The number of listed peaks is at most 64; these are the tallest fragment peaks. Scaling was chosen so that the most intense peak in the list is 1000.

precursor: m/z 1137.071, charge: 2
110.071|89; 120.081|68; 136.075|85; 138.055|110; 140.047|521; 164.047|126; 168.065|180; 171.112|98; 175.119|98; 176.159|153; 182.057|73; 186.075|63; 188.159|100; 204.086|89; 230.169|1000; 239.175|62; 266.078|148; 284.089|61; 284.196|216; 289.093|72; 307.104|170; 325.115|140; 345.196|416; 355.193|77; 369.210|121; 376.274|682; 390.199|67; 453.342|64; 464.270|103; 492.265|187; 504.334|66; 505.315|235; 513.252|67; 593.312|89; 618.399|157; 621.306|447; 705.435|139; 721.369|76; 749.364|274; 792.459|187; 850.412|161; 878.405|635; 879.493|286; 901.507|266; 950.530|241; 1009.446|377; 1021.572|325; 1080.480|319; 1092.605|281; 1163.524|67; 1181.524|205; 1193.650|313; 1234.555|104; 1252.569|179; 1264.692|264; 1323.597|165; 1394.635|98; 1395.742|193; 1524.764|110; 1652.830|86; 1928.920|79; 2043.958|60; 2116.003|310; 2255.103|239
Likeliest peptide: [TMT6plex]-DFEQEMATAAASSSLEK[TMT6plex]
Confidence: 99%
Mods: a TMT 6/10/11-plex tag on the N-terminus and a TMT 6/10/11-plex tag on K17
Molecular formula: C91[13C]8H159N21[15N]2O35S
Monoisotopic mass: 2272.1299 Da
Backbone bonds with an ion: 16 of 16
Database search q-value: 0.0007
Organism: Nematostella vectensis
Specificity: one end was not made by the enzyme
Order not shown by the fragments: none
Peak identities: 120.081 (Imm-F); 230.169 (intact tag); 345.196 (b1); 376.274 (y1); 464.270 (a2); 492.265 (b2); 505.315 (y2); 593.312 (a3); 618.399 (y3); 621.306 (b3); 705.435 (y4); 721.369 (a4); 749.364 (b4); 792.459 (y5); 850.412 (a5); 878.405 (b5); 879.493 (y6); 950.530 (y7); 1009.446 (b6); 1021.572 (y8); 1080.480 (b7); 1092.605 (y9); 1163.524 (b8-H2O); 1181.524 (b8); 1193.650 (y10); 1234.555 (b9-H2O); 1252.569 (b9); 1264.692 (y11); 1323.597 (b10); 1394.635 (b11); 1395.742 (y12); 1524.764 (y13); 1652.830 (y14); 1928.920 (y16)

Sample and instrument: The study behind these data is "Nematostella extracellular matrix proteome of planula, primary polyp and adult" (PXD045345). Species: Nematostella vectensis. Recorded for this sample: material: decellularized mesoglea (extracellular matrix). The digestion used trypsin. The data come from Q Exactive.